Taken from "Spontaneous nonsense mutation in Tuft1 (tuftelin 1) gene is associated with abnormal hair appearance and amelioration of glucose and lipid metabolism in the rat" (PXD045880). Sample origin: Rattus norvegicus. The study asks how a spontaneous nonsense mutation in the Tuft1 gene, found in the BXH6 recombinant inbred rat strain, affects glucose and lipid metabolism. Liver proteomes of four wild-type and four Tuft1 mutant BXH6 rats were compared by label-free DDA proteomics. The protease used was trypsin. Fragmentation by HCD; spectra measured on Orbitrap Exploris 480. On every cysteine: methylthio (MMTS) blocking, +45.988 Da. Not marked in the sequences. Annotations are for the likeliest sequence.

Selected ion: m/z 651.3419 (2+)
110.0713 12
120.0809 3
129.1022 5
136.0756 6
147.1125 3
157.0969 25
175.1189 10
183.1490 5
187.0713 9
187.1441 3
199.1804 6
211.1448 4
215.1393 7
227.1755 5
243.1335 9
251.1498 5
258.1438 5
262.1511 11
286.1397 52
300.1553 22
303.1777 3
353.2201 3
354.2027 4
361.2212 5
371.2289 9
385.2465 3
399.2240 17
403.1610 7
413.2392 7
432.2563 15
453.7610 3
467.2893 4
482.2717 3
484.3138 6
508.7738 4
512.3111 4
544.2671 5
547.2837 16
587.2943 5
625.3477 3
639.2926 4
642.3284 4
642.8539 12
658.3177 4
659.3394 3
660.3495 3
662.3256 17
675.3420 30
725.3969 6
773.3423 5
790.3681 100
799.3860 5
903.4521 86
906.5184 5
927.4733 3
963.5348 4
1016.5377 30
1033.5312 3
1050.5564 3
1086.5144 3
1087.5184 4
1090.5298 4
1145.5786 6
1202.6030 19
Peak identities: 175.12 -> y1, 262.15 -> y2, 361.22 -> y3, 432.26 -> y4, 547.28 -> y5, 675.34 -> y6, 790.37 -> y7, 903.45 -> y8, 1016.54 -> y9, 508.77 -> y9++, 1145.58 -> y10, 1202.60 -> y11, 157.10 -> b2, 286.14 -> b3, 399.22 -> b4, 512.31 -> b5, 658.32 -> y6-NH3, 773.34 -> y7-NH3, 129.10 -> a2, 258.14 -> a3, 371.23 -> a4, 484.31 -> a5, 642.33 -> p-H2O++, 187.07 -> GE internal, 199.18 -> LL-CO internal, 215.14 -> EL-CO internal, 227.18 -> LL internal, 243.13 -> EL internal, 300.16 -> GEL internal, 413.24 -> GELL internal
Call: VGELLDQDAVSR (99%)
PTMs: none; Molecular formula: C54H92N16O21; Monoisotopic mass: 1300.6623 Da; Matched intensity: 76%; Cleavages seen: 11 of 11; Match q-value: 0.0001; Species: Rattus norvegicus; Precursor neutral mass: 1300.669 Da; Residues whose order the peaks leave open: none